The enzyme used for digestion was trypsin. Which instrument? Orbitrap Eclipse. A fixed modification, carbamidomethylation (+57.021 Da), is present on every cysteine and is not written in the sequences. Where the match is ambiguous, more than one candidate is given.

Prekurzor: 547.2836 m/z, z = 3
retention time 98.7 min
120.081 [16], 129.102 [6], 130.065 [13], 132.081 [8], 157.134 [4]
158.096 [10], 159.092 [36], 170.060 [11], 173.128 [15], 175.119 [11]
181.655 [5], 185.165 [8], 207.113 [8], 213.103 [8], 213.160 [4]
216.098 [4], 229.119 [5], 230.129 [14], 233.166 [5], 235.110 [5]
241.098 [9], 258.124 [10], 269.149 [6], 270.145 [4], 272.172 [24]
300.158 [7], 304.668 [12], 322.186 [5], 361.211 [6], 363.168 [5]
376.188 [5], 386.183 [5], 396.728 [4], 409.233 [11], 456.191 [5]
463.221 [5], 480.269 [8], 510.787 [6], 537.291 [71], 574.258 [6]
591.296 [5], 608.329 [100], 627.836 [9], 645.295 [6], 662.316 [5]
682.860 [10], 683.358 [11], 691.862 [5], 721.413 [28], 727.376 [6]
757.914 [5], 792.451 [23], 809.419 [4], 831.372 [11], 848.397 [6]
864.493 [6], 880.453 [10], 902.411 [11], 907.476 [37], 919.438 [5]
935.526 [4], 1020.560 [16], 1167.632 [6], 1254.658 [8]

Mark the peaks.
175.119: y1, 272.172: y2, 409.233: y3, 480.269: y4, 537.291: y5, 269.149: y5++, 608.329: y6, 304.668: y6++, 721.413: y7, 361.211: y7++, 792.451: y8, 396.728: y8++, 907.476: y9, 1020.560: y10, 510.787: y10++, 1167.632: y11, 1254.658: y12, 627.836: y12++, 691.862: y13++, 727.376: y14++, 258.124: b2, 386.183: b3, 848.397: b7, 919.438: b8, 591.296: y6-NH3, 682.860: y13-H2O++, 683.358: y13-NH3++, 456.191: b4-NH3, 831.372: b7-NH3, 902.411: b8-NH3, 230.129: a2, 207.113: internal SF-CO, 216.098: internal QS, 229.119: internal LD, 235.110: internal SF, 300.158: internal LDA, 363.168: internal QSF, 376.188: internal FLD, 463.221: internal SFLD, 120.081: F immonium, 159.092: W immonium

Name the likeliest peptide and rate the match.
WAQSFLDALAGAHPR (confidence 99%)

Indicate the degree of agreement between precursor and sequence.
Error in ppm: +1.4 (calculated m/z 547.2828).

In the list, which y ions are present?
y1, y2, y3, y4, y5, y6, y7, y8, y9, y10, y11, y12, y13 and y14.

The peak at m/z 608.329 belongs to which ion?
At m/z 608.329: y6, corresponding to the last 6 residues (AGAHPR), charge 1+.